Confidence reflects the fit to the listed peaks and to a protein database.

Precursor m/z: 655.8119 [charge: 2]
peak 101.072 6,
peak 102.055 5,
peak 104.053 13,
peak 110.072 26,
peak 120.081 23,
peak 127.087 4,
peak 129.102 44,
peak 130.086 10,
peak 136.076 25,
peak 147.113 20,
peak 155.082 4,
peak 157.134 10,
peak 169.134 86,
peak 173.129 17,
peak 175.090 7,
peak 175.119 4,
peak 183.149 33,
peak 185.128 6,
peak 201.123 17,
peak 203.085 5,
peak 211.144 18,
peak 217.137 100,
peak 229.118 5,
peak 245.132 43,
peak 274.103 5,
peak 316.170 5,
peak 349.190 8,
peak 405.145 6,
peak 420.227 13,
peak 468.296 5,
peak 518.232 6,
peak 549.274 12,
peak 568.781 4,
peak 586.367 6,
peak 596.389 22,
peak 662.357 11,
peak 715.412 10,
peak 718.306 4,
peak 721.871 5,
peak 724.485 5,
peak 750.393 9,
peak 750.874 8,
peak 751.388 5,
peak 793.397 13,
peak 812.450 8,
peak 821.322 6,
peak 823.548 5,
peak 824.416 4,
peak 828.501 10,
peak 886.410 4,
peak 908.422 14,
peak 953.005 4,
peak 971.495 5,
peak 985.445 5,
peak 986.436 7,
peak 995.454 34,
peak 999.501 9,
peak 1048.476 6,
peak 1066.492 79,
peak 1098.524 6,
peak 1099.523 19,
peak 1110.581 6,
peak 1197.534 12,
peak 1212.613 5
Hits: {"LMASDMIEACVK": "confident"}
Mods: none
Calculated mass: 1309.6080 Da
Explained intensity: 50%
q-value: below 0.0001
Source protein: Calcium-dependent secretion activator 2 (Cadps2, Q8BYR5)
Protein positions: 1044-1055
Fragment matches: 102.055 imm. E | 104.053 imm. M | 129.102 y1-H2O | 130.086 y1-NH3 | 147.113 y1 | 175.090 internal MA-CO | 203.085 internal MA | 217.137 a2 | 245.132 b2 | 274.103 internal ASD | 316.170 b3 | 349.190 y3 | 405.145 internal MASD | 420.227 y4 | 518.232 b5 | 549.274 y5 | 662.357 y6 | 793.397 y7 | 908.422 y8 | 995.454 y9 | 1048.476 y10-H2O | 1066.492 y10 | 1197.534 y11

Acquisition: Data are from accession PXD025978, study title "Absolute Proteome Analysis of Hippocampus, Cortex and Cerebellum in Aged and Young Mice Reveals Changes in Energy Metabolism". Sample organism: Mus musculus. Experimental condition: strain: C57BL/10J; extract: SDS lysate, MED FASP LysC and trypsin digest. Proteins were proteolysed with trypsin. Fragmentation by HCD; spectra measured on Q Exactive HF.